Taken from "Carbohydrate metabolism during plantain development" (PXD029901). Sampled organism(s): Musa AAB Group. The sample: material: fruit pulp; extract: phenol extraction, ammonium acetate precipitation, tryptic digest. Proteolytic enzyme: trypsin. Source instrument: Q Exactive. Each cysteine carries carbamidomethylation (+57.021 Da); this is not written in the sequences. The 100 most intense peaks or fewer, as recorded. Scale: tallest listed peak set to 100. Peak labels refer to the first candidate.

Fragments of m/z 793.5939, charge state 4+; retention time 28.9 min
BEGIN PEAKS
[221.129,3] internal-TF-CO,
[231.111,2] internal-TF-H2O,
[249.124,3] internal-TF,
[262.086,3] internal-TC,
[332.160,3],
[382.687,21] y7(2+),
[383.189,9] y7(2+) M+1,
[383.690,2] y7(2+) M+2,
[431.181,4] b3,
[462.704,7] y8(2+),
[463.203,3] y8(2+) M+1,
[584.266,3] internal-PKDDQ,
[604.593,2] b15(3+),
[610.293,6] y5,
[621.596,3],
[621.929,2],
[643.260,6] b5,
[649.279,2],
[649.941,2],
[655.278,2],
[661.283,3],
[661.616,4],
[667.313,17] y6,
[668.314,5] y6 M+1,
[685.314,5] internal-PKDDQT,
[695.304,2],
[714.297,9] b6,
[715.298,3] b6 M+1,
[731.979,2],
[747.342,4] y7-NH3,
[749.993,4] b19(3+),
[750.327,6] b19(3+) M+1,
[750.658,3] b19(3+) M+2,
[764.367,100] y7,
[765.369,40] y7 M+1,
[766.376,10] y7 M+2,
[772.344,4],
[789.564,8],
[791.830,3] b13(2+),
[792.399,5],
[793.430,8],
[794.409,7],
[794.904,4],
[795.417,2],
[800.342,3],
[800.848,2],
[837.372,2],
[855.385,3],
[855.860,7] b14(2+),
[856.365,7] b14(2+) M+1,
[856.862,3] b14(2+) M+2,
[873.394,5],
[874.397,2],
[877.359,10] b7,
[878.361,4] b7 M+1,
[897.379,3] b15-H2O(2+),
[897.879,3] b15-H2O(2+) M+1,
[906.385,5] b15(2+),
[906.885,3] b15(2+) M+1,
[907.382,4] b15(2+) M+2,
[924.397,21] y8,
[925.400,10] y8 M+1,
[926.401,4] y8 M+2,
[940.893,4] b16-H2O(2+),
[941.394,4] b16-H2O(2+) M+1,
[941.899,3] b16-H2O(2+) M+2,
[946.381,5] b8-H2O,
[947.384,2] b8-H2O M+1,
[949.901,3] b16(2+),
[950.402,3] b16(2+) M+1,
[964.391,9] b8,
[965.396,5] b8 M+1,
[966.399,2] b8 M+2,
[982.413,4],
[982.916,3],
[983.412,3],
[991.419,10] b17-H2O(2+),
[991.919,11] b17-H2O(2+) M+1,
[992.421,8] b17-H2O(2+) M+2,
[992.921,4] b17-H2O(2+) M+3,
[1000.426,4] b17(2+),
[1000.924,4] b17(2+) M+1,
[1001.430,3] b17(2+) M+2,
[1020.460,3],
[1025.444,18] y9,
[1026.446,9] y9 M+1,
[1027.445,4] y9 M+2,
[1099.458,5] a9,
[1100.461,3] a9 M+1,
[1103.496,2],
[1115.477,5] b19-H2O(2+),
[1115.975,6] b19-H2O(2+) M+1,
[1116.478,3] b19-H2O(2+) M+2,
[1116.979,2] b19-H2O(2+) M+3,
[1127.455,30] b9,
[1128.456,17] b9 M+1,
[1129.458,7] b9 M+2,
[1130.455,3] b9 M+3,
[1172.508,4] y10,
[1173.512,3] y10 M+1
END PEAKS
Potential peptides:
* RNCPDAYSYPKDDQTSTFTCPGGTNYR | 99%
Modified residues: only the fixed ones
Precursor error: +0.2 ppm
Bonds covered: 16 of 26
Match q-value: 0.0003
Observed mass: 3170.346 Da
Order not fixed by the main ion series: R1-C3, P4-D5, P10-D13, G23-R27